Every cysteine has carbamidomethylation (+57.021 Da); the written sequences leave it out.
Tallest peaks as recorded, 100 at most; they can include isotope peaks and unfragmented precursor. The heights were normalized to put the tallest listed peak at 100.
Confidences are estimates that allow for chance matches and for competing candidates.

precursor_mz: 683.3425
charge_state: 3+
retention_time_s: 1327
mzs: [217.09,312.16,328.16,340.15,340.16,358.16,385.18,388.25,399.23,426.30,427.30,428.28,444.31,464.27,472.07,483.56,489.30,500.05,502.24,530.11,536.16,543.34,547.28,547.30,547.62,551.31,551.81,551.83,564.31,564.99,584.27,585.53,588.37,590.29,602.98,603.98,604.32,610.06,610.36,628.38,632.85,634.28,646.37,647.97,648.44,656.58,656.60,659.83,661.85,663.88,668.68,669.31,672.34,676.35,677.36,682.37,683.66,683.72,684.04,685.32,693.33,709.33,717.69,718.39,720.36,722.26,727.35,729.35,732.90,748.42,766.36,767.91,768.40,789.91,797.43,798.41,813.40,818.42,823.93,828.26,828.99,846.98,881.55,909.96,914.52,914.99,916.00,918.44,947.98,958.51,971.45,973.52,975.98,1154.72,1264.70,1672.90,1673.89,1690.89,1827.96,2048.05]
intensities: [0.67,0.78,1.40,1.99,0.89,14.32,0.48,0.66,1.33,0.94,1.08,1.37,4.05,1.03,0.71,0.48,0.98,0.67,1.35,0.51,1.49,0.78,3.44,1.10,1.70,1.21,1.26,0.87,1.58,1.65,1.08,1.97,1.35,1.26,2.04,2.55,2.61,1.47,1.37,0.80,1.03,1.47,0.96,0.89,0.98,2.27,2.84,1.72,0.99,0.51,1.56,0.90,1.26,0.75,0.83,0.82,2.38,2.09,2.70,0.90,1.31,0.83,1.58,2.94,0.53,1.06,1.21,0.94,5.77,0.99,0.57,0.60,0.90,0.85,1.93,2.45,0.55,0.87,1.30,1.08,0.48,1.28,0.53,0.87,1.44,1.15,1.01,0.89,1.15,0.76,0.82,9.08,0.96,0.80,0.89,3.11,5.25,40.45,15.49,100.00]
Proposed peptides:
#1 GYHPETVYKPETSDIRR [strong]
Elemental formula: C90H138N26O29; Matched intensity: 70%; Order taken from the database: G1-Y2, T6-V7, P10-T12, S13-D14, I15-R17
Fragment annotation:
* 340.15 = b3-H2O
* 358.16 = b3
* 426.30 = y3-H2O
* 444.31 = y3
* 551.31 = y9^2+
* 551.81 = y9^2+ iso1
* 564.31 = y14^3+
* 590.29 = int PETVY
* 632.85 = y10^2+
* 646.37 = y5
* 677.36 = prec-H2O^3+
* 693.33 = b12-NH3^2+
* 718.39 = int PETVYK
* 732.90 = y12^2+
* 766.36 = b7-H2O
* 797.43 = y13^2+
* 973.52 = y8
* 1264.70 = y10
* 1672.90 = y14-H2O
* 1673.89 = y14-NH3
* 1690.89 = y14
* 1827.96 = y15
* 2048.05 = prec

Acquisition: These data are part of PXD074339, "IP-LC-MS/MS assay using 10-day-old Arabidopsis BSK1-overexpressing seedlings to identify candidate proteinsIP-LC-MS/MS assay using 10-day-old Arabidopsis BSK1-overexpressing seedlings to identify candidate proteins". Species: Arabidopsis thaliana. Conditions of this sample: material: seedlings; time: 10 days; extract: anti-GFP immunoprecipitation. Protease: trypsin. For these measurements the instrument was timsTOF Pro and fragmentation was done by CID.